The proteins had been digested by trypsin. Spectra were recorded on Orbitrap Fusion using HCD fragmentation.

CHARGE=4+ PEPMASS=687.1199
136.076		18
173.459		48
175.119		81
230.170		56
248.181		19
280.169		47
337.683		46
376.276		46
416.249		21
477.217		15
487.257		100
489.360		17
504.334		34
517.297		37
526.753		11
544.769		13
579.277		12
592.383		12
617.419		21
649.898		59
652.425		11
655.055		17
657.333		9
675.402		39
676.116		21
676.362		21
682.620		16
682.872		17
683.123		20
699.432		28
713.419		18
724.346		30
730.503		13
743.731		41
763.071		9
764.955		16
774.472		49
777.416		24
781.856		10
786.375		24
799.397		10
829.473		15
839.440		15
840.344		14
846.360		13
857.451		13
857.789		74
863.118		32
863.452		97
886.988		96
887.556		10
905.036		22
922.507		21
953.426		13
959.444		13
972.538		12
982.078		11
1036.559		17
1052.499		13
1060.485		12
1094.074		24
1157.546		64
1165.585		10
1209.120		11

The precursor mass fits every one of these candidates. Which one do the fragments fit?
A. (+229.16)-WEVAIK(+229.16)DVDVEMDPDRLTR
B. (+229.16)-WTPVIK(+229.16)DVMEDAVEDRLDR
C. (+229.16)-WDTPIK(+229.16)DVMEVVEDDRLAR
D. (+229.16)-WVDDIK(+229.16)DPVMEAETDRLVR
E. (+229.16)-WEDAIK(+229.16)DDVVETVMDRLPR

(B)
Matching b and y ions: 4 for A, 22 for B, 6 for C, 4 for D and 4 for E.

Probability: 99%
Annotated peaks: {"y1": 175.12, "tag ion": 230.17, "y4²⁺": 280.17, "y5²⁺": 337.68, "b1": 416.25, "y8²⁺": 487.26, "b2": 517.30, "y9²⁺": 544.77, "b6²⁺": 592.38, "b7²⁺": 649.90, "y5-NH3": 657.33, "prec-H2O⁴⁺": 682.62, "prec-NH3⁴⁺": 682.87, "prec-NH3⁴⁺ 13C": 683.12, "b8²⁺": 699.43, "b4": 713.42, "y12²⁺": 724.35, "y17³⁺": 743.73, "b9²⁺": 764.96, "y18³⁺": 777.42, "y13²⁺": 781.86, "y6-NH3": 786.38, "b10²⁺": 829.47, "b18³⁺": 857.79, "b11²⁺": 886.99, "b12²⁺": 922.51, "b14²⁺": 1036.56, "b15²⁺": 1094.07}